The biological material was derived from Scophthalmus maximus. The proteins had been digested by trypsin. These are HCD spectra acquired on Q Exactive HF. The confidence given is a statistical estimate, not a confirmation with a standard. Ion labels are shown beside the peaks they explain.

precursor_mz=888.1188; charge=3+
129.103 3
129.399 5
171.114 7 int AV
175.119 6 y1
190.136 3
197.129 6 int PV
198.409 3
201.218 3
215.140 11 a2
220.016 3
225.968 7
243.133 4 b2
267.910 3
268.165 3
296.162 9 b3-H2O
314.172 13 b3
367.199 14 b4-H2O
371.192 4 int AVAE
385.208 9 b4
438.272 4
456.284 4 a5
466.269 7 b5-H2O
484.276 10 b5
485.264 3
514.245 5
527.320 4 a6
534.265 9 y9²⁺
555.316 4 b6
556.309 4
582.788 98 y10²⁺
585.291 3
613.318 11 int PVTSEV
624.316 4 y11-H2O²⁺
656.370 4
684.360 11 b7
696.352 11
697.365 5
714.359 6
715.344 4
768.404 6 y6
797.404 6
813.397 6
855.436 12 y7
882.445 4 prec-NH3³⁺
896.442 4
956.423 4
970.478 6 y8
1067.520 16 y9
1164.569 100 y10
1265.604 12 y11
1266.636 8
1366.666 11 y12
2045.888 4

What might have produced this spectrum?
ELAAVAEPVTSEVTTPPDSPSYFVR
Match confidence: probable

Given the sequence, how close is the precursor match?
Error +6.5 ppm vs. calculated m/z 888.1131.

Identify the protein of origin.
Perilipin (plin3, A0A2U9C4X3), residues 192 to 216; it is shared, with other genes numbering 1.

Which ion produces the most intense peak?
Peak m/z 1164.569 -> y10: the last 10 residues (PPDSPSYFVR), charge 1+.

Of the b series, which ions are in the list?
b2, b3, b4, b5, b6 and b7.